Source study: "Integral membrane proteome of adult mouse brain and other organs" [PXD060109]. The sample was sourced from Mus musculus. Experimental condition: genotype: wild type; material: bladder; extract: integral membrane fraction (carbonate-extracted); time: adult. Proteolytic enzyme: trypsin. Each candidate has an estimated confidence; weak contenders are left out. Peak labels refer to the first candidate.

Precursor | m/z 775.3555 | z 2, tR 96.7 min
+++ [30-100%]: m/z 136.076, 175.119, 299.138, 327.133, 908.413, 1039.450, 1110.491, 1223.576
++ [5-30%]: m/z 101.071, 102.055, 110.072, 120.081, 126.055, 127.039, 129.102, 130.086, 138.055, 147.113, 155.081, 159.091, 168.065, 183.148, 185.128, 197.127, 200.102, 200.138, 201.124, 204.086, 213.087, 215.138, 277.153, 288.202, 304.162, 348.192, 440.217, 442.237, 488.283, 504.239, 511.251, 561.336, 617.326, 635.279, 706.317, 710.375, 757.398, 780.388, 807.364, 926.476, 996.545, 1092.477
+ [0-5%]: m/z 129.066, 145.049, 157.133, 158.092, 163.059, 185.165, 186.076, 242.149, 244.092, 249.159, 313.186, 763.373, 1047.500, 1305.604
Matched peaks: Imm-Y = 136.076; a2+ = 299.138; b2+ = 327.133; y10+ = 1110.491; y8+ = 908.413; y9+ = 1039.450; y11+ = 1223.576; y1+ = 175.119; y7+ = 807.364; b3+ = 440.217; y6+ = 706.317; y2+ = 304.162; internal YLA = 348.192; y5+ = 635.279; internal LA = 185.128; Imm-E = 102.055; y4+ = 504.239; y10-H2O+ = 1092.477; internal YL = 277.153; b4+ = 511.251; y1-NH3+ = 158.092; internal YL-CO = 249.159; internal LA-CO = 157.133
Interpretation: YYLAMTTAMAEER
Probability: 99%
Could also be: none found
Calculated mass: 1548.6953 Da | Error: +0.8 ppm | Intensity explained: 66% | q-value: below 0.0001 | From protein: Sorting nexin-31 (Snx31, Q6P8Y7) | Location: 63-75 | Organism: Mus musculus | Measured neutral mass: 1548.696 Da